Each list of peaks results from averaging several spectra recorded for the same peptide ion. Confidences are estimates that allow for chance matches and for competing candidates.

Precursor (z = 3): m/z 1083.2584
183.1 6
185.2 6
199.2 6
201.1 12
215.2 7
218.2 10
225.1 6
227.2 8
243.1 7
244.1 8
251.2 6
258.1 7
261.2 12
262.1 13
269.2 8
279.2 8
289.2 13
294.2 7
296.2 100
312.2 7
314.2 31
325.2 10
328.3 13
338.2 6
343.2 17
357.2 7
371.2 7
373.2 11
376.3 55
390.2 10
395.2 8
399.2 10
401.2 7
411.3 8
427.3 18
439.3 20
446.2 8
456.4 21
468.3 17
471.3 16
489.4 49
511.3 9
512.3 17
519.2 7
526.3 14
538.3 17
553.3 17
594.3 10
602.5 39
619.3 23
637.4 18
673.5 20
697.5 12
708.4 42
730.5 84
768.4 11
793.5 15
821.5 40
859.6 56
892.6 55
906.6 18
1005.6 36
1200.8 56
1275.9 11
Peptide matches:
* VTLLPVSHSEALALM(+15.99)NQNLDLLEGAILSAAK	90%
Calculated mass: 3246.7534 Da | Bonds covered: 12 of 30
Explained peaks: b3-H2O+ (296.2), y8+ (730.5), y12+ (1200.8), y9+ (859.6), y4+ (376.3), y5+ (489.4), y6+ (602.5), b3+ (314.2), y7+ (673.5), a9+ (906.6), b4+ (427.3), y5-H2O+ (471.3), y3+ (289.2), b2+ (201.1), y2+ (218.2), b2-H2O+ (183.1)

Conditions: The specimen is from Rattus norvegicus. Fragmented using CID. Fragment tolerance: 0.5 m/z.